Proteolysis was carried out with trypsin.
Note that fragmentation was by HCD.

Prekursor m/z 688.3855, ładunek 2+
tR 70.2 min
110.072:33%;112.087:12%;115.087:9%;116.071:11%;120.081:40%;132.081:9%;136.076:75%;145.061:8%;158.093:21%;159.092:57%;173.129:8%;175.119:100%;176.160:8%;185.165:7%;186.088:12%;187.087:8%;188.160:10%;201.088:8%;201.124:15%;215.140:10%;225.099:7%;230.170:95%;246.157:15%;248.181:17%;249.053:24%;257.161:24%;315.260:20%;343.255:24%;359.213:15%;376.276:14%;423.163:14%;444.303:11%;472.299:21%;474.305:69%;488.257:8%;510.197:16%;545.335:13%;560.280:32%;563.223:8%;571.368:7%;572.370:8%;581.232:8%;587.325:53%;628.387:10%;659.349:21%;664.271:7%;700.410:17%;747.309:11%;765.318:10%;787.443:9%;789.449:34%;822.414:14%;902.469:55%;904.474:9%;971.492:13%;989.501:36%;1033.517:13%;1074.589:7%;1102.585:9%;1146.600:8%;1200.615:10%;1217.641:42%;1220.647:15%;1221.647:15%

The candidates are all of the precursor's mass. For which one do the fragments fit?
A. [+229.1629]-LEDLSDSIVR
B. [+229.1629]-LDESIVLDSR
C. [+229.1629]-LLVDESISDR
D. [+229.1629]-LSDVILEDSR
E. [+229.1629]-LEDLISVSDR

A
Counting the matched b and y ions gives 13 for A, 6 for B, 3 for C, 3 for D and 8 for E.

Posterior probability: 99%
Peak annotations:
112.087	immonium R-NH3
158.093	y1-NH3+
173.129	int LS-CO
175.119	y1+
201.124	int LS
230.170	whole tag
257.161	y2-NH3+
315.260	a1+
343.255	b1+
444.303	a2+
472.299	b2+
474.305	y4+
587.325	b3+
700.410	b4+
787.443	b5+
789.449	y7+
902.469	b6+
904.474	y8+
971.492	b7-H2O+
989.501	b7+
1033.517	y9+
1074.589	a8+
1102.585	b8+